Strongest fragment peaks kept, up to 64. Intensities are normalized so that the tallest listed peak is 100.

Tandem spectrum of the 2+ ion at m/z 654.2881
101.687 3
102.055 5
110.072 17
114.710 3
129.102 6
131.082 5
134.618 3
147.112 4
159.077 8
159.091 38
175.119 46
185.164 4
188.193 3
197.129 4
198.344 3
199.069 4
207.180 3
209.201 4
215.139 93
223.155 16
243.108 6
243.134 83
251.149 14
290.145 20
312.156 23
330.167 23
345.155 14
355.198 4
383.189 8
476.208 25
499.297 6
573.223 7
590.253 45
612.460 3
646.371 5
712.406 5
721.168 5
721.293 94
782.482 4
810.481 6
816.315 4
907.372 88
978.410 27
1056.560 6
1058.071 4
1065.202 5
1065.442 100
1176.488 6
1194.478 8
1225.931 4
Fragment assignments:
175.119: y1 +R
290.145: y2 +D
476.208: y4 +GE
590.253: y5 +N
721.293: y6 +M
907.372: y7 +W
978.410: y8 +A
1065.442: y9 +S
1194.478: y10 +E
243.134: b2 +IE
330.167: b3 +S
573.223: y5-NH3
312.156: b3-H2O
383.189: b4-H2O
215.139: a2
131.082: internal SA-CO
159.077: internal SA
345.155: internal SAW
102.055: E immonium
159.091: W immonium
Assignment: IESAWMNGEDR 0.99
Molecular formula: C54H82N16O20S; Error: +0.3 ppm; Share of listed intensity explained: 82%; Source protein: Low-density lipoprotein receptor-related protein 2 (LRP2, P98164); Residues: 4210-4220; Taxon: Homo sapiens; Precursor neutral mass: 1306.562 Da

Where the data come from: The sample originates from Homo sapiens. Recorded for this sample: run type: fraction series; material: kidney cortex biopsy, pooled; fraction: gel slice 01. The protease used was trypsin. Instrument used: Q Exactive HF.